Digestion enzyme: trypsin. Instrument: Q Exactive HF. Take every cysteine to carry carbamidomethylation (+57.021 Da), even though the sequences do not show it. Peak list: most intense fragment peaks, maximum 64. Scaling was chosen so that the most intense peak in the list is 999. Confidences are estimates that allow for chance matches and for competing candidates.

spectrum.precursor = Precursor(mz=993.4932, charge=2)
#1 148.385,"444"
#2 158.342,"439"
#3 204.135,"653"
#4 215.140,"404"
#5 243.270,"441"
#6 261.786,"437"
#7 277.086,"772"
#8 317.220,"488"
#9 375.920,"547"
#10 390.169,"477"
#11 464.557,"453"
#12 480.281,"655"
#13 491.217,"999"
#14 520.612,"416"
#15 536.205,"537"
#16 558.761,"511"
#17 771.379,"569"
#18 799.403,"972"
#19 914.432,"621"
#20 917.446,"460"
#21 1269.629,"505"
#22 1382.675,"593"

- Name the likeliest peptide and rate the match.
  TLM[+15.9949]ELLNQLDGFDYLGK, probability 0.90

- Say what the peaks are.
  204.135 (y2), 215.140 (b2), 277.086 (M[+15.9949]E internal), 317.220 (y3), 390.169 (LM[+15.9949]E internal), 480.281 (y4), 491.217 (b4), 799.403 (y7), 914.432 (y8), 1269.629 (y11), 1382.675 (y12)

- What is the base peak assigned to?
  m/z: 491.217 | Ion: b4 | Description: the first 4 residues (TLME), charge 1+

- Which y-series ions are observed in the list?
  y2, y3, y4, y7, y8, y11 and y12.